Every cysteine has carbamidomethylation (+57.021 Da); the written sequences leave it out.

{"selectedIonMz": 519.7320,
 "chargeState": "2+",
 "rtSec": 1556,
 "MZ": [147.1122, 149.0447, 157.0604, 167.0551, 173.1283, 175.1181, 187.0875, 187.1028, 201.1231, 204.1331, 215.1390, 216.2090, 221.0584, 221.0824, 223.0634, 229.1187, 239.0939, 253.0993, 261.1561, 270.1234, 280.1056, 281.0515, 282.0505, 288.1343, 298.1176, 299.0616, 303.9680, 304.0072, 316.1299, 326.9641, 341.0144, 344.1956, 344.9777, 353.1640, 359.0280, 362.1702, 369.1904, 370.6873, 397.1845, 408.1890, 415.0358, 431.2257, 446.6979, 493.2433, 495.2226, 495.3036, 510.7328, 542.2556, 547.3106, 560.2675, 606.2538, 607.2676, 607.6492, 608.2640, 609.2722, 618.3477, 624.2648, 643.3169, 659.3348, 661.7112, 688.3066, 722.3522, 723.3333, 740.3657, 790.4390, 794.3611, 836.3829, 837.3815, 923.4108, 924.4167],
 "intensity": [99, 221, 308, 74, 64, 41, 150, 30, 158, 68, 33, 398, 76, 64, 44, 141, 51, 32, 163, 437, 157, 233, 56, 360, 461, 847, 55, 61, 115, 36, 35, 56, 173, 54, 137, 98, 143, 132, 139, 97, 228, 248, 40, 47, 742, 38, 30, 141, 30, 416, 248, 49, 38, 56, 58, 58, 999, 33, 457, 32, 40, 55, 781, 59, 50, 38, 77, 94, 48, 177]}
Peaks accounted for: 147.1122 -> y1+, 204.1331 -> y2+, 261.1561 -> y3+, 408.1890 -> y4+, 495.2226 -> y5+, 624.2648 -> y6+, 723.3333 -> y7+, 362.1702 -> y7++, 316.1299 -> b2+, 431.2257 -> y5-CH4SO+, 560.2675 -> y6-CH4SO+, 606.2538 -> y6-H2O+, 659.3348 -> y7-CH4SO+, 353.1640 -> y7-H2O++, 446.6979 -> y8-NH3++, 298.1176 -> b2-H2O+, 397.1845 -> b3-H2O+, 288.1343 -> a2+, 510.7328 -> precursor-H2O++
Rank 1: EWVESM[+15.9949]GGK - 99%
Modifications: oxidation on M6 | Elemental formula: C44H67N11O16S | Theoretical neutral mass: 1037.4488 Da | Precursor error: +0.6 ppm | Share of listed intensity explained: 49% | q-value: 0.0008 | Taxon: Bos taurus

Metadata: organism=Bos taurus. Conditions of this sample: material: hypothalamic arcuate nucleus. Cleavage enzyme: trypsin. Setup: Q Exactive HF, HCD.